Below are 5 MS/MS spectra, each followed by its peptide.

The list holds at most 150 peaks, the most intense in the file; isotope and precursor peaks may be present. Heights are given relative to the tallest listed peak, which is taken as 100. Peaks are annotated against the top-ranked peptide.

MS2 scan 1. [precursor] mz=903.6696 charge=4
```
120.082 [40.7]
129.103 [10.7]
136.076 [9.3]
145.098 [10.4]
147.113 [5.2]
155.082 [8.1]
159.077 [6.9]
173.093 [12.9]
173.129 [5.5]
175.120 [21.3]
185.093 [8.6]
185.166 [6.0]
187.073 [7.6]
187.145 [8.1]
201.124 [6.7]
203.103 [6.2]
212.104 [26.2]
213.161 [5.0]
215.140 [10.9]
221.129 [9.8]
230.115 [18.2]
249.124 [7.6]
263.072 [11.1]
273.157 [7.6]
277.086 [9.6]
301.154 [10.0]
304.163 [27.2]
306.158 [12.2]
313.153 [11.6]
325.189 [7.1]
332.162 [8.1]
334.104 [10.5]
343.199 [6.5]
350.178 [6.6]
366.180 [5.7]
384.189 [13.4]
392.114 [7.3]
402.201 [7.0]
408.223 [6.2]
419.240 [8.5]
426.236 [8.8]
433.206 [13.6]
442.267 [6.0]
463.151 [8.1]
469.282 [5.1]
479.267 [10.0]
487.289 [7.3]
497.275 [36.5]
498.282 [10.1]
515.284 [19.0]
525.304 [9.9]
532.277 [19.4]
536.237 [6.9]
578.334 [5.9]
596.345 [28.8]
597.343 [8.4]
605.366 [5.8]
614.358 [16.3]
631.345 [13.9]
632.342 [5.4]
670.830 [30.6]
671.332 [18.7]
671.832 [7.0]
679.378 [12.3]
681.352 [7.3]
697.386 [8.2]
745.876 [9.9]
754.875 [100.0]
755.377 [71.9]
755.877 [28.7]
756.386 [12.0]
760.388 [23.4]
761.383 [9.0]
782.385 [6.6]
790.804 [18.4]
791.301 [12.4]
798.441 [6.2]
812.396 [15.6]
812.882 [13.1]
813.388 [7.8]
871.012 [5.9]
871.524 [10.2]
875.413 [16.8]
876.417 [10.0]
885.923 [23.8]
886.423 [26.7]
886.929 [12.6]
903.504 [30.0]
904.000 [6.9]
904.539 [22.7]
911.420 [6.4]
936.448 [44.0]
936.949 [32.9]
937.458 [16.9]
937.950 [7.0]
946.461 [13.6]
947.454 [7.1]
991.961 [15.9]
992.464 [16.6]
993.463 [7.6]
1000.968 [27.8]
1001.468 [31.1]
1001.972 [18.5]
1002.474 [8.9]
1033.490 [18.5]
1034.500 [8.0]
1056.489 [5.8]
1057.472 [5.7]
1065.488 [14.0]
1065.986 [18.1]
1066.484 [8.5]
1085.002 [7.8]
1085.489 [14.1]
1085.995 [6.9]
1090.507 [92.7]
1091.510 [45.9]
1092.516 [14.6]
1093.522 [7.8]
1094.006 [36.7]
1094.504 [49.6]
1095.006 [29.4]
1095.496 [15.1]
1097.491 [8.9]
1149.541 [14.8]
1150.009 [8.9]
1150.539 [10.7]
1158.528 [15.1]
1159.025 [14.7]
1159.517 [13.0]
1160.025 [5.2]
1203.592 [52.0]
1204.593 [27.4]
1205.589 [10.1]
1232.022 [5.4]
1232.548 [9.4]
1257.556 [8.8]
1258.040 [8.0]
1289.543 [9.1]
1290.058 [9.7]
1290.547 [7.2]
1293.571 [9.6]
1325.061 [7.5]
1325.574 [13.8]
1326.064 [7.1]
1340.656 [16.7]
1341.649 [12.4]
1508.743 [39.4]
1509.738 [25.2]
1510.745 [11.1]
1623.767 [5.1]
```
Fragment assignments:
120.082: F immonium
145.098: a2
155.082: b2-18
159.077: TG internal
173.093: b2
173.129: VT-28 internal
175.120: y1
185.093: TT-18 internal
185.166: LV-28 internal
187.073: AD internal
187.145: TL-28 internal
201.124: VT internal
203.103: TT internal
212.104: b3-18
213.161: LV internal
215.140: TL internal
221.129: TF-28 internal
230.115: b3
249.124: TF internal
263.072: DM[Oxidation] internal
273.157: a4
277.086: M[Oxidation]E internal
301.154: b4
304.163: y2
306.158: PAH internal
343.199: GATL internal
384.189: b5-18
392.114: DM[Oxidation]E internal
402.201: b5
419.240: PAHL internal
433.206: y3
463.151: ADM[Oxidation]E internal
487.289: a6
497.275: b6-18
498.282: b6-18 13C
515.284: b6
532.277: y4
596.345: b7-18
597.343: b7-18 13C
614.358: b7
631.345: y5
670.830: y12^2+
671.332: y12^2+ 13C
671.832: y12^2+ 13C2
697.386: b8-18
745.876: y14-18^2+
754.875: y14^2+
755.377: y14^2+ 13C
755.877: y14^2+ 13C2
760.388: y6
798.441: b9-18
812.396: y15^2+
875.413: y7
876.417: y7 13C
885.923: y16^2+
886.423: y16^2+ 13C
886.929: y16^2+ 13C2
936.448: y17^2+
936.949: y17^2+ 13C
937.458: y17^2+ 13C2
946.461: y8
991.961: y18-18^2+
992.464: y18-18^2+ 13C
1000.968: y18^2+
1001.468: y18^2+ 13C
1001.972: y18^2+ 13C2
1002.474: y18^2+ 13C3
1033.490: y9
1034.500: y9 13C
1056.489: y19-18^2+
1065.488: y19^2+
1065.986: y19^2+ 13C
1066.484: y19^2+ 13C2
1085.002: y20-18^2+
1085.489: y20-17^2+
1085.995: y20-17^2+ 13C
1090.507: y10
1091.510: y10 13C
1092.516: y10 13C2
1093.522: y10 13C3
1094.006: y20^2+
1094.504: y20^2+ 13C
1095.006: y20^2+ 13C2
1150.009: y21-17^2+
1158.528: y21^2+
1159.025: y21^2+ 13C
1159.517: y21^2+ 13C2
1160.025: y21^2+ 13C3
1203.592: y11
1204.593: y11 13C
1205.589: y11 13C2
1257.556: y23-64^2+
1289.543: y23^2+
1325.061: y24^2+
1325.574: y24^2+ 13C
1340.656: y12
1341.649: y12 13C
1508.743: y14
1509.738: y14 13C
1510.745: y14 13C2
1623.767: y15
Top candidate: ATGATLVTTFADM[Oxidation]EGEETFDPAHLGSADEVVEER [0.99]
Monoisotopic mass: 3610.6257 Da
Bonds covered: 28 of 33

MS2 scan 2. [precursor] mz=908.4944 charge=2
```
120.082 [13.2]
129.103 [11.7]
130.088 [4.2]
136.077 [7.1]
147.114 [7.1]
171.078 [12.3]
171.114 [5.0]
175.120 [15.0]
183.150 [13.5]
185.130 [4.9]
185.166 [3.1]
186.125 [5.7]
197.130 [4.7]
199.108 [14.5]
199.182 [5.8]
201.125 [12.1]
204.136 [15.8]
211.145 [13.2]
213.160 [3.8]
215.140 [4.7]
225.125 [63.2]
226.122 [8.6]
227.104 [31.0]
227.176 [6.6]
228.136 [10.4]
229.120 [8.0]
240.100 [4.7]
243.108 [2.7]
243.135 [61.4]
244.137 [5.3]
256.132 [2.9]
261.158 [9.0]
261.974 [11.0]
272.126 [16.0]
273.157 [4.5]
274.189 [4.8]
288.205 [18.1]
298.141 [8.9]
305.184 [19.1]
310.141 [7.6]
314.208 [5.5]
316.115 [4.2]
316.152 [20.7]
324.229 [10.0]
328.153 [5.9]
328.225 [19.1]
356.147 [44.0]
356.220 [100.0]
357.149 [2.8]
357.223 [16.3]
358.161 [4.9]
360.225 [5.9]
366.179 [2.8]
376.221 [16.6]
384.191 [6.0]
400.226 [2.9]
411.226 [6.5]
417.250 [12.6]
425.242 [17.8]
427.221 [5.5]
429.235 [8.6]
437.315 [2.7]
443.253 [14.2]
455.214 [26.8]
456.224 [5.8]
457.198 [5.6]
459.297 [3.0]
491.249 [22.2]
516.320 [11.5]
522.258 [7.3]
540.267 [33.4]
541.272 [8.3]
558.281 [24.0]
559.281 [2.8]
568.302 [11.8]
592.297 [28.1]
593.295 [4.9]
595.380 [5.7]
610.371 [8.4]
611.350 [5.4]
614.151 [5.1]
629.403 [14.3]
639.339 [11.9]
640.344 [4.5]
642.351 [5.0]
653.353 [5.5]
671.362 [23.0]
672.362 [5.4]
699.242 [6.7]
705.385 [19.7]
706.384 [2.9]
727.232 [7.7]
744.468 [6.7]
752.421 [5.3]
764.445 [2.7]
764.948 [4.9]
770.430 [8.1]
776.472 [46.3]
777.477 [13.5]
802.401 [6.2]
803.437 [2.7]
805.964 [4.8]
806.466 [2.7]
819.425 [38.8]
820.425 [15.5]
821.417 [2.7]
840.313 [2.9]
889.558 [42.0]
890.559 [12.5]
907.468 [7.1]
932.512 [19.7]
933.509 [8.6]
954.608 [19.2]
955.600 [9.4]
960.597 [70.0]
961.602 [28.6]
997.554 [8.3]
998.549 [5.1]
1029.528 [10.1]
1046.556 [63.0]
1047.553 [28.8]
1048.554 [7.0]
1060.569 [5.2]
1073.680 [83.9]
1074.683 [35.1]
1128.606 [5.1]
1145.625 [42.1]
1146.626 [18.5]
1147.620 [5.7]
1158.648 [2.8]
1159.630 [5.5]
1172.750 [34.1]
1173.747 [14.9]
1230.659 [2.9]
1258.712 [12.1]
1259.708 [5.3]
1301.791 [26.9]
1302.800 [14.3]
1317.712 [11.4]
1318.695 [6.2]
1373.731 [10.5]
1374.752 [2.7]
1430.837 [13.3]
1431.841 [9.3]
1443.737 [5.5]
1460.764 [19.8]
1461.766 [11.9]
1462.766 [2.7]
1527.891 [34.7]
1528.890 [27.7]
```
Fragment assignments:
129.103: y1-18
130.088: y1-17
147.114: y1
185.166: LV-28 internal
186.125: y2-18
199.182: LL-28 internal
201.125: LS internal
204.136: y2
213.160: LV internal
215.140: a2
225.125: b2-18
227.176: LL internal
228.136: NL internal
229.120: DL internal
243.135: b2
244.137: b2 13C
298.141: LSD-18 internal
305.184: y3
314.208: LLS internal
316.152: LSD internal
328.225: a3
356.220: b3
357.223: b3 13C
376.221: y4
425.242: b4-18
429.235: LLSD internal
443.253: b4
491.249: y5
540.267: b5-18
541.272: b5-18 13C
558.281: b5
559.281: b5 13C
592.297: y6
593.295: y6 13C
653.353: b6-18
671.362: b6
672.362: b6 13C
705.385: y7
706.384: y7 13C
752.421: b7-18
770.430: b7
802.401: y8-17
819.425: y8
820.425: y8 13C
932.512: y9
933.509: y9 13C
997.554: b9
998.549: b9 13C
1029.528: y10-17
1046.556: y10
1047.553: y10 13C
1048.554: y10 13C2
1128.606: y11-17
1145.625: y11
1146.626: y11 13C
1147.620: y11 13C2
1258.712: y12
1259.708: y12 13C
1373.731: y13
1443.737: y14-17
1460.764: y14
1461.766: y14 13C
1462.766: y14 13C2
Top candidate: [Acetyl]-SLLSDLVNLNLTDATGK [0.99]
Monoisotopic mass: 1814.9626 Da
Bonds covered: 15 of 16
From protein: Glutamine synthetase cytosolic isozyme 1-3 (GLN1-3, Q9LVI8)

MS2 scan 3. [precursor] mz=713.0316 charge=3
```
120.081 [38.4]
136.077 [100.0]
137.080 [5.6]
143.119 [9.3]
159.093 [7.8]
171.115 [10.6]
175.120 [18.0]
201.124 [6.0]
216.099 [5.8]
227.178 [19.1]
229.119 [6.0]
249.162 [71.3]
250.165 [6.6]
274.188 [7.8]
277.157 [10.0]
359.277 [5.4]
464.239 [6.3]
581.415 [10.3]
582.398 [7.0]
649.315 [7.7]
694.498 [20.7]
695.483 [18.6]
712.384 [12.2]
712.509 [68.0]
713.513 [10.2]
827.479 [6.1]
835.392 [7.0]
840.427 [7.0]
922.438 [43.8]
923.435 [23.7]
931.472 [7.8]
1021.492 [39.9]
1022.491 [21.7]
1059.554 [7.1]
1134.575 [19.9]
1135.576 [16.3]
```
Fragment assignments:
120.081: F immonium
136.077: Y immonium
137.080: Y immonium 13C
159.093: W immonium
175.120: y1
216.099: NT internal
249.162: a2
250.165: a2 13C
277.157: b2
464.239: y4
649.315: y6
835.392: y7
922.438: y8
923.435: y8 13C
1021.492: y9
1022.491: y9 13C
1134.575: y10
1135.576: y10 13C
Top candidate: YINTFLNHLVSWNAAMSR [0.90]
Monoisotopic mass: 2136.0575 Da
Bonds covered: 8 of 17

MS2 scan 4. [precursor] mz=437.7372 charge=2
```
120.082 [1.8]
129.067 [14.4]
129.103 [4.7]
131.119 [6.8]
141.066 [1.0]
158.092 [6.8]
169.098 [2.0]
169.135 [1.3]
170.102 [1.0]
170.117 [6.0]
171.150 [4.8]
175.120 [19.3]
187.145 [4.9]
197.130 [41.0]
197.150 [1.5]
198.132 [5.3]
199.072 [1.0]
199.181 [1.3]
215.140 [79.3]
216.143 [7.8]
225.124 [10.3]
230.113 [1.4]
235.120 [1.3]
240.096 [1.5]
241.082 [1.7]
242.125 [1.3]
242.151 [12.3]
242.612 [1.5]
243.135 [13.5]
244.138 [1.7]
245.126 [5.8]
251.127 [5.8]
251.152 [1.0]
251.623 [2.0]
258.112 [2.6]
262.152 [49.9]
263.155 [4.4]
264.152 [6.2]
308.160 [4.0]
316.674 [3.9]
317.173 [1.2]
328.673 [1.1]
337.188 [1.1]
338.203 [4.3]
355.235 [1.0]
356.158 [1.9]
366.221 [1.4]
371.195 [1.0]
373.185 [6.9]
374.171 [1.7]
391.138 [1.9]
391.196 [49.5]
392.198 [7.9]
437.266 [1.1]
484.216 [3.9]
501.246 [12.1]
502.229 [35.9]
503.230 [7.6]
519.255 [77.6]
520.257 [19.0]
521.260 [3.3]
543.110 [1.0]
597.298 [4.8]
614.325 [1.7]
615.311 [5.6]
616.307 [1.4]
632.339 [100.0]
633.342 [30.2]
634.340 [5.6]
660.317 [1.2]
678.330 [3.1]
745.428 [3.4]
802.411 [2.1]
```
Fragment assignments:
158.092: y1-17
175.120: y1
215.140: a2
216.143: a2 13C
225.124: b2-18
230.113: QE-28 internal
242.151: LQ internal
243.135: b2
244.138: b2 13C
245.126: y2-17
251.127: y4-18^2+
258.112: QE internal
262.152: y2
263.155: y2 13C
308.160: y5-17^2+
316.674: y5^2+
317.173: y5^2+ 13C
355.235: ILQ internal
371.195: LQE internal
373.185: y3-18
374.171: y3-17
391.196: y3
392.198: y3 13C
501.246: y4-18
502.229: y4-17
503.230: y4-17 13C
519.255: y4
520.257: y4 13C
521.260: y4 13C2
614.325: y5-18
615.311: y5-17
632.339: y5
633.342: y5 13C
634.340: y5 13C2
745.428: y6
Top candidate: EILQESR [0.99]
Monoisotopic mass: 873.4556 Da
Bonds covered: 6 of 6

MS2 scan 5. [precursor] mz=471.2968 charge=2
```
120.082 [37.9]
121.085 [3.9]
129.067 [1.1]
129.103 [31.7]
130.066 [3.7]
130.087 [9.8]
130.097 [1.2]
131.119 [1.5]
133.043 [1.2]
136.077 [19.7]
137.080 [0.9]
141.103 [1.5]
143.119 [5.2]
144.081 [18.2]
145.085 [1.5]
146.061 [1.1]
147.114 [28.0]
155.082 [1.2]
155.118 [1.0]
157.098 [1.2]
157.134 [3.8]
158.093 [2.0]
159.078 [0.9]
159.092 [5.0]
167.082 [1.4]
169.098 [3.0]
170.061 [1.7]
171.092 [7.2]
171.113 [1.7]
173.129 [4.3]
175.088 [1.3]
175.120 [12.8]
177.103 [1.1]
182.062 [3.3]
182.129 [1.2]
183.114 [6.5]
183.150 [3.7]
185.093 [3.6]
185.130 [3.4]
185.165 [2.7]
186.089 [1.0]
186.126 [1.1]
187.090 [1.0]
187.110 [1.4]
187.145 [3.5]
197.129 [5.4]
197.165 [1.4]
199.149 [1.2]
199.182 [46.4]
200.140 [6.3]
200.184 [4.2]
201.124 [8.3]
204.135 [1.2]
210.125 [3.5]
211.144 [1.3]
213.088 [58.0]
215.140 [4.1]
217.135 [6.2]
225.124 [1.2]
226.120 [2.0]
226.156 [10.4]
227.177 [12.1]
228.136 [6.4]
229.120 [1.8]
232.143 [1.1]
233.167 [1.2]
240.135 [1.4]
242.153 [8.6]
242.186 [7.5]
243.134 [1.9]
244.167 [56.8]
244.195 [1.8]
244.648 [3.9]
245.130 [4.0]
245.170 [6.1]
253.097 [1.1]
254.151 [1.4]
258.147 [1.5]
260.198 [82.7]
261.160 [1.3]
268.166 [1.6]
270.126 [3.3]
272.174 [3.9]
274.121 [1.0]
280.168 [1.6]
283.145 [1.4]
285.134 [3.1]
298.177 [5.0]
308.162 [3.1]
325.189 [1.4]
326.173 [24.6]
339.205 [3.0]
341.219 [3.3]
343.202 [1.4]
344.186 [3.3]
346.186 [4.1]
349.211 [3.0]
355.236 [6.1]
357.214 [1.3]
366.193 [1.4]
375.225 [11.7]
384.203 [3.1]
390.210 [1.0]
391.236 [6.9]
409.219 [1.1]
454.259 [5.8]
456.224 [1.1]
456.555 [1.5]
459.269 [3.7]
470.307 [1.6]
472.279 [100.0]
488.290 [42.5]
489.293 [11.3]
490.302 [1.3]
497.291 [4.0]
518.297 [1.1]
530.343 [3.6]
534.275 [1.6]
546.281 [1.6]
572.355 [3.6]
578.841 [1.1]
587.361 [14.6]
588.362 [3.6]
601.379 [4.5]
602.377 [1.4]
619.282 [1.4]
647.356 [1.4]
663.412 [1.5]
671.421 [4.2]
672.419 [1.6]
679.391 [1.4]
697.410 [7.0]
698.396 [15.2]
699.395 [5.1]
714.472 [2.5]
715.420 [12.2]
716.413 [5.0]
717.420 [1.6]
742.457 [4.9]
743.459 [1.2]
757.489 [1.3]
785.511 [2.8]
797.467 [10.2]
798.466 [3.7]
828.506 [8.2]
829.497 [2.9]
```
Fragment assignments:
120.082: F immonium
121.085: F immonium 13C
129.103: y1-18
130.087: y1-17
147.114: y1
199.182: a2
200.184: a2 13C
226.156: y2-18
227.177: b2
244.167: y2
244.648: y4^2+
325.189: QVP internal
341.219: LQV internal
355.236: b3
391.236: y3
488.290: y4
489.293: y4 13C
587.361: y5
588.362: y5 13C
698.396: y6-17
699.395: y6-17 13C
715.420: y6
828.506: y7
Top candidate: LLQVPFPK [0.99]
Monoisotopic mass: 940.5746 Da
Bonds covered: 7 of 7

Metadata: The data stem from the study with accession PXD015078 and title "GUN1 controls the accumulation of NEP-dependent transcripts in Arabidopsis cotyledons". Organism(s): Arabidopsis thaliana. Digestion protease: trypsin. The experiment used Q Exactive as its mass spectrometer.